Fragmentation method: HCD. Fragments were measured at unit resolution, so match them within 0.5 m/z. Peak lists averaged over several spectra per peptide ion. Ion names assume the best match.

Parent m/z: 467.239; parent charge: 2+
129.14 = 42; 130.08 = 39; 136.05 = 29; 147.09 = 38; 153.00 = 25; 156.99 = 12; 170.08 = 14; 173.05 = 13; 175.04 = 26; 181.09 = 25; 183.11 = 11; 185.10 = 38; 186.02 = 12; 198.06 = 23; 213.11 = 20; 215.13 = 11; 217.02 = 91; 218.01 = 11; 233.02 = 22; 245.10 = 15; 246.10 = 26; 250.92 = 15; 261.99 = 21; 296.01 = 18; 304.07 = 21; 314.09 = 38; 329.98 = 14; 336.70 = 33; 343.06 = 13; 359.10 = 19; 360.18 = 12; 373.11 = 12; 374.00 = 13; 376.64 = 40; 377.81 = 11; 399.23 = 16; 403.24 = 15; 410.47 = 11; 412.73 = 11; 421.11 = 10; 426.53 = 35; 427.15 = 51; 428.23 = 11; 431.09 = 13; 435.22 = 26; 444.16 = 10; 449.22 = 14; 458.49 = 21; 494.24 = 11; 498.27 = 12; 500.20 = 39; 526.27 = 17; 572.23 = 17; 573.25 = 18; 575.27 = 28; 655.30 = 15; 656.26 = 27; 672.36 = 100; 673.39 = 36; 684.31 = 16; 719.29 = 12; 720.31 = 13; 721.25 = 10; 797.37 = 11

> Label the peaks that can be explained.
147.09 y1 +K; 246.10 y2 +V; 575.27 y5 +SEL; 672.36 y6 +P; 336.70 y6^2; 261.99 b2 +M(+15.99)N; 359.10 b3 +P; 129.14 y1-H2O; 655.30 y6-NH3; 245.10 b2-NH3 or y4^2; 458.49 precursor-H2O^2; 673.39 y6+i

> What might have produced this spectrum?
1. M(+15.99)NPSELVK	0.99

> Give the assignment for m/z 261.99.
The ion observed at m/z 261.99 is b2. It represents the first 2 residues (MN), charge 1+.

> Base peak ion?
Peak m/z 672.36 -> y6: the last 6 residues (PSELVK), charge 1+.